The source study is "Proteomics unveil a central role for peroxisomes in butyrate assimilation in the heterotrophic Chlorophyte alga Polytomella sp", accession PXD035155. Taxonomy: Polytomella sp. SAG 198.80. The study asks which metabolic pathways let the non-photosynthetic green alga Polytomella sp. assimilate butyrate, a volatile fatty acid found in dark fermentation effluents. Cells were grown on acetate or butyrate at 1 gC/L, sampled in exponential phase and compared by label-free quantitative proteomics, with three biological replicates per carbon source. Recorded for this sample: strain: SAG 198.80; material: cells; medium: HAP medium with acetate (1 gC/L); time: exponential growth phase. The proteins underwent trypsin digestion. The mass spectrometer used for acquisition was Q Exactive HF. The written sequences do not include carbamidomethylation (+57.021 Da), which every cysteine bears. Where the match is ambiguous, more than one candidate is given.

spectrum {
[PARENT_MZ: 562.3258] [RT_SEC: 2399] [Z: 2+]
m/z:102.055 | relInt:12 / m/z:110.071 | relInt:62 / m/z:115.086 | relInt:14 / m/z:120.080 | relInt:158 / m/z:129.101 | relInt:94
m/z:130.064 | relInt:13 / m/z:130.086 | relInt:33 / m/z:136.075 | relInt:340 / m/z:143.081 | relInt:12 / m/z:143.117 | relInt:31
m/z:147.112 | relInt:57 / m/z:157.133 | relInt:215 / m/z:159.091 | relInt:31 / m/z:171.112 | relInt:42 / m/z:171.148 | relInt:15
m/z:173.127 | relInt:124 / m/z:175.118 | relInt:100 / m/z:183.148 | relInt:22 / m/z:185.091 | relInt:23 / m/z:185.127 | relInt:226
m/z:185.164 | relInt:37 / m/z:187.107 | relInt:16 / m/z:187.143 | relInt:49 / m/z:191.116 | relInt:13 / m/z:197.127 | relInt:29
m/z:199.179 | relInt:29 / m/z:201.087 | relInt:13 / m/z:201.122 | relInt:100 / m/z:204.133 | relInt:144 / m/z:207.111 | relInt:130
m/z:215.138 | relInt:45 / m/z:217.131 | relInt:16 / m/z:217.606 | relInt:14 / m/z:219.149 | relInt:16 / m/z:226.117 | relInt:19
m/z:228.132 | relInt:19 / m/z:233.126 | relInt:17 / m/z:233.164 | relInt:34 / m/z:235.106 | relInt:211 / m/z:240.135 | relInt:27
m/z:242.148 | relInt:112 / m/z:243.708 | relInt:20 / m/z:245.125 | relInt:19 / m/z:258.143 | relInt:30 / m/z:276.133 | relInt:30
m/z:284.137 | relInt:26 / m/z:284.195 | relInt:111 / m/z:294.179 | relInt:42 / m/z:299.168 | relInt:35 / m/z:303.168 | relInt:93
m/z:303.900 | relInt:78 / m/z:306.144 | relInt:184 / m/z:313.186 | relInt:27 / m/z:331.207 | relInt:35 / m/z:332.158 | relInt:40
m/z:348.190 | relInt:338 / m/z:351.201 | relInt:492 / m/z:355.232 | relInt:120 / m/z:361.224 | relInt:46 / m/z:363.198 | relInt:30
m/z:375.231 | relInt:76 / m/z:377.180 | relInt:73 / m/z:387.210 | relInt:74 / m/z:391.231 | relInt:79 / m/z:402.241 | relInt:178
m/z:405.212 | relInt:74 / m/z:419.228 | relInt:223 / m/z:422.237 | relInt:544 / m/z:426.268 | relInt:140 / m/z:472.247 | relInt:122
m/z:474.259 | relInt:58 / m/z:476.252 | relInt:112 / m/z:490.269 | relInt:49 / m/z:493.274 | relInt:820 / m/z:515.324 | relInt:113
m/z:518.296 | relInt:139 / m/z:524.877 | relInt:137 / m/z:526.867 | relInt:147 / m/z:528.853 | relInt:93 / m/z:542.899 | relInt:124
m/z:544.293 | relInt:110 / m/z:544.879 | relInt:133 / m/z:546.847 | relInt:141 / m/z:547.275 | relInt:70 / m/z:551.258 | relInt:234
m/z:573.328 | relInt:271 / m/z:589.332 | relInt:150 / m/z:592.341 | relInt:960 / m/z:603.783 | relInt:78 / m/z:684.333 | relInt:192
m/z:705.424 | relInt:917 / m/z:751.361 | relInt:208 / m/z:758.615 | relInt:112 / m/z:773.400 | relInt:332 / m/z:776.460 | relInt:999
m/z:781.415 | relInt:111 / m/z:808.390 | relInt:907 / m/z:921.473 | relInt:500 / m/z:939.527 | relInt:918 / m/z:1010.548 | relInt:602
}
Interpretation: IAYAIVAAFGK - 0.99
Mods: none
Chemical formula: C55H86N12O13
Calculated monoisotopic mass: 1122.6437 Da
Error: -5.9 ppm
Share of listed intensity explained: 55%
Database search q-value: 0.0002
Protein match: Uncharacterized protein (PPAR00522_LOCUS15600, A0A7S0VAM7)
Assignments:
- 115.086: internal-AA-CO
- 120.080: F immonium
- 129.101: y1-H2O
- 130.086: y1-NH3
- 136.075: Y immonium
- 143.081: internal-AA
- 143.117: internal-VA-CO
- 147.112: y1
- 157.133: a2
- 171.112: internal-VA
- 185.127: b2
- 187.107: y2-NH3
- 204.133: y2
- 207.111: internal-AY-CO
- 235.106: internal-AY
- 242.148: internal-VAA
- 276.133: internal-AFG
- 284.195: internal-AIV
- 306.144: internal-AYA
- 348.190: b3
- 351.201: y3
- 355.232: internal-AIVA
- 391.231: a4
- 405.212: y4-NH3
- 419.228: b4
- 422.237: y4
- 476.252: y5-NH3
- 493.274: y5
- 592.341: y6
- 705.424: y7
- 776.460: y8
- 939.527: y9